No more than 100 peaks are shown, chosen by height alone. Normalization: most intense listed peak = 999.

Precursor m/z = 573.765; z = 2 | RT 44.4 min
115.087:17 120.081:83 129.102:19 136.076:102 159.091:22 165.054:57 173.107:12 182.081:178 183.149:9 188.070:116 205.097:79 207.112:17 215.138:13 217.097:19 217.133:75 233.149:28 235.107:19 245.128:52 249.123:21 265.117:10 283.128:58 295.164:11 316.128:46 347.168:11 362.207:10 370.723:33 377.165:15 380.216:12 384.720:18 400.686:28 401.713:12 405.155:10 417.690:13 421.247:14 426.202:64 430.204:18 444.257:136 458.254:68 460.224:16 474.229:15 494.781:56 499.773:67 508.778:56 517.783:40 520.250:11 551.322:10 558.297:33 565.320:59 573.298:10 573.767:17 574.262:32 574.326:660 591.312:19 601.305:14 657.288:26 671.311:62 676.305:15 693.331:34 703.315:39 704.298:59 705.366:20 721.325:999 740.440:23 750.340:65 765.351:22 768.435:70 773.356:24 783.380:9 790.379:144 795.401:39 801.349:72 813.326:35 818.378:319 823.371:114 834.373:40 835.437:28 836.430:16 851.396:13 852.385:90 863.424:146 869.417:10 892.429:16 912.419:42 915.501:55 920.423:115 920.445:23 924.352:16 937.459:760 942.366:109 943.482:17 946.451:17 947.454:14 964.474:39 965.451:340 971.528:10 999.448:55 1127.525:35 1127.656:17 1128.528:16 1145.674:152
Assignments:
b6: 721.325
b8: 965.451
b7: 818.378
y1: 182.081
a7: 790.379
imm(Y): 136.076
imm(F): 120.081
b7-NH3: 801.349
y3: 426.202
b6-NH3: 704.298
y8: 999.448
y7: 912.419
b6-H2O: 703.315
a6: 693.331
b7-H2O 2+: 400.686
b2: 235.107
b2-H2O: 217.097
a2: 207.112
prec 2+: 573.767
b4: 520.250
y6: 783.380
Putative peptide: FSERSNPFY
Confidence: 99%
Formula: C53H71N13O16
Share of listed intensity explained: 38%
Order taken from the database: S5-N6

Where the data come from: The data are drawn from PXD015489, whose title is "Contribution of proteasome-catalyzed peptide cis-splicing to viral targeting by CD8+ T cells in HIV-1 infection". Sample origin: Homo sapiens. Cells lysed, HLA-I complexes immunoprecipitated with W6/32, peptides acid-eluted, RP-HPLC fractionated (odd/even pools without beta2-microglobulin), label-free LC-MS/MS on Orbitrap Fusion Lumos with de novo sequencing. Experimental condition: strain: C8166; material: T cell line cells; treatment: HIV-1 IIIB infection; extract: HLA class I-bound peptides (W6/32 immunoprecipitation). Digestion enzyme: none used. Acquisition instrument: Orbitrap Fusion Lumos.